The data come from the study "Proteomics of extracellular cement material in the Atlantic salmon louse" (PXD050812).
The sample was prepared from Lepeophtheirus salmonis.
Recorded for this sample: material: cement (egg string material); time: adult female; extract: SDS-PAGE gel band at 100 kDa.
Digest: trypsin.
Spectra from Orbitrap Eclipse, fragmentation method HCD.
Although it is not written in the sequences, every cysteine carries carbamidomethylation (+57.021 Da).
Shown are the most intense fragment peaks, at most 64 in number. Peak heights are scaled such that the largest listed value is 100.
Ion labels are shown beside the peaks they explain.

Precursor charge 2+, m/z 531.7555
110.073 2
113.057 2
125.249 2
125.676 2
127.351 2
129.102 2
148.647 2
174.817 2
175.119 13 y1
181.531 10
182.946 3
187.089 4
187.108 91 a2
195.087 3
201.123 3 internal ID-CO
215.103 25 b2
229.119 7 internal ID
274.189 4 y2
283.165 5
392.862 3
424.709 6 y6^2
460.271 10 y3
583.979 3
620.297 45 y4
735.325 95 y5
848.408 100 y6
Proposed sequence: DVIDCWVR
Probability correct: 0.99
Modifications: only the fixed ones
Elemental formula: C46H71N13O14S
Calculated mass: 1061.4964 Da
Precursor mass error: +0.0 ppm
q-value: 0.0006
Precursor neutral mass: 1061.496 Da